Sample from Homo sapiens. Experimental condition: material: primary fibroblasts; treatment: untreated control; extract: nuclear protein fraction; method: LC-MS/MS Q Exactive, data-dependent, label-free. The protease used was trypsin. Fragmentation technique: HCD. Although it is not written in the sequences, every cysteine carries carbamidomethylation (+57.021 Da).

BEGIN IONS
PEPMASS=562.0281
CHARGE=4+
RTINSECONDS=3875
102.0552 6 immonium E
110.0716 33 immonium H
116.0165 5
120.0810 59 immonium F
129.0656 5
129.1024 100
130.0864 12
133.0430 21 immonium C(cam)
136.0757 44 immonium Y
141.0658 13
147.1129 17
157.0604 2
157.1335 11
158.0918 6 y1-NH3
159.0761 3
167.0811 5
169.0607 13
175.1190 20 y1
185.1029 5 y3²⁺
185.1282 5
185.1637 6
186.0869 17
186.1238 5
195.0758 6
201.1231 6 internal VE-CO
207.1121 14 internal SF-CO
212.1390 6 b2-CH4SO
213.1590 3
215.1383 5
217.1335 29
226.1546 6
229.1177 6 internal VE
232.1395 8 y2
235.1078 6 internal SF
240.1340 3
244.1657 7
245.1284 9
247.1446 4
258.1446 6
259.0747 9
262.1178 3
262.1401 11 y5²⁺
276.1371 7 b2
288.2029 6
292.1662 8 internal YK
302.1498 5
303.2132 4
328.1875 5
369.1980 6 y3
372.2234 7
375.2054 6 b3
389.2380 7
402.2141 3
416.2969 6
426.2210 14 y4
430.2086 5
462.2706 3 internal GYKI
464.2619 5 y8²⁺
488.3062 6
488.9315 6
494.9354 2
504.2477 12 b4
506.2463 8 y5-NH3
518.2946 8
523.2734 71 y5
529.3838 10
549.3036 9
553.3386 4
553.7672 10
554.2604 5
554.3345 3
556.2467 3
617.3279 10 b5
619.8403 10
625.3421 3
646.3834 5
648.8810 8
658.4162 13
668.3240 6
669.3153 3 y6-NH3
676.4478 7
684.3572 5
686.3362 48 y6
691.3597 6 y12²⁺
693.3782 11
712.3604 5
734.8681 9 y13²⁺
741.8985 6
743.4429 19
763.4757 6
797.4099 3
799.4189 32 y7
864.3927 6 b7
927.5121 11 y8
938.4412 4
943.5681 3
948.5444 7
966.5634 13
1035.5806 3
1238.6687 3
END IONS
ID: M(ox)KVELCSFSGYKIYPGHGR (99%)
Molecular formula: C100H153N27O28S2; Calculated mass: 2244.0820 Da; From protein: Large ribosomal subunit protein eL24 (RPL24, P83731); Protein positions: 1-19; Taxon: Homo sapiens; Order not fixed by the main ion series: M1-K2, F8-Y11